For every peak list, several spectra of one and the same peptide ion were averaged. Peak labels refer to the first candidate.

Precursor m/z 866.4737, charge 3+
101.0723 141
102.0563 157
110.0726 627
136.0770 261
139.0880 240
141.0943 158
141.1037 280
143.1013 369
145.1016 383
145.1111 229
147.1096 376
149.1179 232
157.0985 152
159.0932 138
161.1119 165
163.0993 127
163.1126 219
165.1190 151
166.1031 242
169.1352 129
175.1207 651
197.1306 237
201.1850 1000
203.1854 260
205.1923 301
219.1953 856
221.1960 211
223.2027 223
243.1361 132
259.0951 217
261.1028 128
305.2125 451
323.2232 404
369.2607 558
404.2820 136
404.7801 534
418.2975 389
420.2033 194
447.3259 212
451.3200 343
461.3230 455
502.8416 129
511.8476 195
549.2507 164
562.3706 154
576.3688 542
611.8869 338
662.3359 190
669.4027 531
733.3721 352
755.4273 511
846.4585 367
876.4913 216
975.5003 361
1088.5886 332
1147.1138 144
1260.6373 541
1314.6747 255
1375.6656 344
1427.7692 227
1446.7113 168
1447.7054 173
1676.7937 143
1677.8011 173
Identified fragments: 175.1207 = y1, 420.2033 = y3, 549.2507 = y4, 662.3359 = y5, 733.3721 = y6, 846.4585 = y7, 975.5003 = y8, 1088.5886 = y9, 1260.6373 = y11, 1375.6656 = y12, 1446.7113 = y13, 1676.7937 = y15, 369.2607 = b1++, 404.7801 = b2++, 461.3230 = b3++, 511.8476 = b4++, 576.3688 = b5++, 611.8869 = b6++, 669.4027 = b7++, 755.4273 = b9++, 876.4913 = b11++, 502.8416 = b4-H2O++, 243.1361 = int(IE), 102.0563 = E immonium, 305.2125 = tag ion, 1447.7054 = y13 isotope, 1677.8011 = y15 isotope
Peptide call: (itraq8)-K(itraq8)ALTEAN(deam)GDIELAIENMR
Reliability: 99%
Modified residues: an iTRAQ 8-plex tag on the N-terminus, an iTRAQ 8-plex tag on K1 and deamidation on N7
Chemical formula: C97[13C]14H189N29[15N]2O37S
Share of listed intensity explained: 46%
Protein: Elongation factor Ts (tsf, P0A6P1)
Position in protein: 25-42
Order taken from the database: G8-D9, N16-M17

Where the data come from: The sample was sourced from Escherichia coli. Fragmentation: HCD.